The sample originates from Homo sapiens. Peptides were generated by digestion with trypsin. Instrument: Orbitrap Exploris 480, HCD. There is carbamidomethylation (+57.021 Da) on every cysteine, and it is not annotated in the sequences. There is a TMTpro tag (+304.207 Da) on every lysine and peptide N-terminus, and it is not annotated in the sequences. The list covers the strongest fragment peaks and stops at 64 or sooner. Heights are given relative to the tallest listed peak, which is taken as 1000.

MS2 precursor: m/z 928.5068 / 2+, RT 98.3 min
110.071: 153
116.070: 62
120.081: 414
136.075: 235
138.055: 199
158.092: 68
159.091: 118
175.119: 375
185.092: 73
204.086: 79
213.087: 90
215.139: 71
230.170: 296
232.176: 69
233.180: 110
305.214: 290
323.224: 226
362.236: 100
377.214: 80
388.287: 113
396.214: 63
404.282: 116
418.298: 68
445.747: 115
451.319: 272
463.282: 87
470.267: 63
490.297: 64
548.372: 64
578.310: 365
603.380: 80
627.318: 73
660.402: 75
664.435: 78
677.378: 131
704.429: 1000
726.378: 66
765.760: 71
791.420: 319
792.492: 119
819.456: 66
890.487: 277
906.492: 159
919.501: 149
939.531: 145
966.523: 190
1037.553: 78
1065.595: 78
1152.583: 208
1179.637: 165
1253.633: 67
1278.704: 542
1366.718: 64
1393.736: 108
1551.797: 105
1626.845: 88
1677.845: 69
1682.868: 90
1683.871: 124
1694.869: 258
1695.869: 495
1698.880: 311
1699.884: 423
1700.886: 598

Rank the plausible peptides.
- GTDVNVFN(deam)TILTTR (prob. 0.99)

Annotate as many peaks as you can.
[(120.081, "imm(F)"), (158.092, "y1-NH3"), (175.119, "y1"), (215.139, "internal TI"), (305.214, "intact tag"), (362.236, "b1"), (377.214, "y3"), (463.282, "b2"), (490.297, "y4"), (578.310, "b3"), (603.380, "y5"), (677.378, "b4"), (704.429, "y6"), (791.420, "b5"), (819.456, "y7"), (890.487, "b6"), (919.501, "precursor-H2O++"), (966.523, "y8"), (1037.553, "b7"), (1065.595, "y9"), (1152.583, "b8"), (1179.637, "y10"), (1253.633, "b9"), (1278.704, "y11"), (1366.718, "b10"), (1393.736, "y12")]

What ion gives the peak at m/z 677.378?
m/z 677.378 is b4: the first 4 residues (GTDV), charge 1+.

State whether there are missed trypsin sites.
Missed sites: 0.